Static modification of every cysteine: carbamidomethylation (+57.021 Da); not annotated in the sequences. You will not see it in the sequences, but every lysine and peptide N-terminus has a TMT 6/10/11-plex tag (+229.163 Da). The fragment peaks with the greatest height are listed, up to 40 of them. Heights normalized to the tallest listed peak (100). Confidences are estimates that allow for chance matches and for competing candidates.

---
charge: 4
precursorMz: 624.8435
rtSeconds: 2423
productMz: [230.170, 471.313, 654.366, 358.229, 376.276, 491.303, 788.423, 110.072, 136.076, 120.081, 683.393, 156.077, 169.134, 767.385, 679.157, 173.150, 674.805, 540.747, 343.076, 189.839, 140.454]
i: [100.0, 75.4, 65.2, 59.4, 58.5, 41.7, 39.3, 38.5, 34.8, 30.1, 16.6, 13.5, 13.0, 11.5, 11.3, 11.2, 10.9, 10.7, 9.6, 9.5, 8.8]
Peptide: QLPDGSFKEDAPVYDK
P(correct): 90%
Other candidates: none found
PTMs: only the fixed ones
Chemical formula: C105[13C]12H181N22[15N]3O34
Calculated monoisotopic mass: 2495.3516 Da
Precursor error: -2.7 ppm
Intensity explained: 78%
Bond coverage: 7 of 15
From protein: Complement C3a, tandem duplicate 3 (c3a.3, F1QX13)
Organism: Danio rerio
Neutral mass: 2495.345 Da
Residues whose order the peaks leave open: P3-D4, G5-D10, A11-V13
Labelled peaks: immonium F at 120.081 | immonium Y at 136.076 | cleaved tag at 230.170 | b1+ at 358.229 | y1+ at 376.276 | b2+ at 471.313 | y2+ at 491.303 | y3+ at 654.366 | b4+ at 683.393 | b10++ at 788.423

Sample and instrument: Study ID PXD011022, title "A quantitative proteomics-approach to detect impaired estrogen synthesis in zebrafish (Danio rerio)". Source organism: Danio rerio. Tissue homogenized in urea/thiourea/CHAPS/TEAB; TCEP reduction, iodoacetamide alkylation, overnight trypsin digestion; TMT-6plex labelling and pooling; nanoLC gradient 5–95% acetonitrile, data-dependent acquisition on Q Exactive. The sample: material: liver; time: 21 days exposure. Protein cleavage by trypsin. MS/MS acquired on Q Exactive.